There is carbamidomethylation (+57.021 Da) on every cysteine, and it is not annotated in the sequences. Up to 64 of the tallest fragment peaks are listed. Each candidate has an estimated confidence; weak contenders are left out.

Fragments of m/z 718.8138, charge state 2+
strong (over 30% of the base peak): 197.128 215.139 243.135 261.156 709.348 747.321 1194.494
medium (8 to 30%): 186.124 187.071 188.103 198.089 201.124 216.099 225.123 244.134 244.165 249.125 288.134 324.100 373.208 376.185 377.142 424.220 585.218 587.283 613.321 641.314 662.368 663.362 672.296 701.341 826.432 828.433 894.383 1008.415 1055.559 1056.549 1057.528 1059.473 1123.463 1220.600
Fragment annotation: int AD 187.07; a(2) 215.14; b(2)-H2O 225.12; b(2) 243.14; y(2) 261.16; int CY 324.10; y(3) 424.22; y(4) 587.28; b(6)-H2O 672.30; y(5) 747.32; y(6) 894.38; y(8) 1123.46; y(9) 1194.49
Peptide: ELADNFCYYNK (99%)
Elemental formula: C64H89N15O21S
Calculated mass: 1435.6078 Da
Error: +3.6 ppm
Intensity explained: 46%
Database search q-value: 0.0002
Precursor neutral mass: 1435.613 Da
Residues whose order the peaks leave open: E1-L2, D4-N5, N10-K11

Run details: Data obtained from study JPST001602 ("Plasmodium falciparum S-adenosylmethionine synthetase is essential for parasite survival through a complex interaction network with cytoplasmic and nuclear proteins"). Conditions of this sample: organism: Plasmodium falciparum; strain: NF54; extract: streptavidin pull-down of biotinylated proteins; method: nanoLC-MS/MS Orbitrap Exploris 480 DDA positive mode. Protease: trypsin. Note that fragmentation was by HCD.